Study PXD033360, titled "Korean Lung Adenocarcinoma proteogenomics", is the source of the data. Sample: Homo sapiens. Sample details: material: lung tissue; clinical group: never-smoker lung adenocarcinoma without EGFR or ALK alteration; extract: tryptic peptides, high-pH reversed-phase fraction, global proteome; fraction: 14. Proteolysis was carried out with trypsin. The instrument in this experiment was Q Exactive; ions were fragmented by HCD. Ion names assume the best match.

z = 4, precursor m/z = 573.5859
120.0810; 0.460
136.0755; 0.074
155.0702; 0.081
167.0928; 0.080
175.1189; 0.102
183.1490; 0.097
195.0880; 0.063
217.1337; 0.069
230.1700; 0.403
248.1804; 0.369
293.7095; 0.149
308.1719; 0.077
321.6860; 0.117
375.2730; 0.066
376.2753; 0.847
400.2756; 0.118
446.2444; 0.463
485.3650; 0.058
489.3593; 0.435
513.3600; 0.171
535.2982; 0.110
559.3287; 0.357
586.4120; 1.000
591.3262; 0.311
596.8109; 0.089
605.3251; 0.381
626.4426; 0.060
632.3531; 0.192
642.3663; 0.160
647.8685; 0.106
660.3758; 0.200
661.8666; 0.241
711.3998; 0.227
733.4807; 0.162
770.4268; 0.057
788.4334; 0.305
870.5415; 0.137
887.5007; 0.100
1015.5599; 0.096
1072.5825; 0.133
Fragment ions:
  376.28 y1 +K[TMT6plex]
  489.36 y2 +L
  586.41 y3 +P
  293.71 y3^2+
  733.48 y4 +F
  870.54 y5 +H
  446.24 b2 +[TMT6plex]-SE
  559.33 b3 +L
  660.38 b4 +T
  788.43 b5 +Q
  887.50 b6 +V
  1015.56 b7 +Q
  1072.58 b8 +G
  605.33 b9^2+ +H
  661.87 b10^2+ +L
  711.40 b11^2+ +V
  642.37 b4-H2O
  770.43 b5-H2O
  596.81 b9-NH3^2+
  167.09 int(GH-CO)
  195.09 int(GH)
  308.17 int(GHL)
  120.08 immonium F
  230.17 whole tag
Putative peptide: [TMT6plex]-SELTQVQGHLVHFPLK[TMT6plex] (99%)
Modifications: a TMT 6/10/11-plex tag on the N-terminus and a TMT 6/10/11-plex tag on K16
Theoretical neutral mass: 2290.3203 Da
Precursor mass error: -2.5 ppm
Bonds covered: 14 of 15
Source protein: Phospholipase D2 (PLD2, O14939)
Location: 894-909
Taxon: Homo sapiens
Neutral mass: 2290.314 Da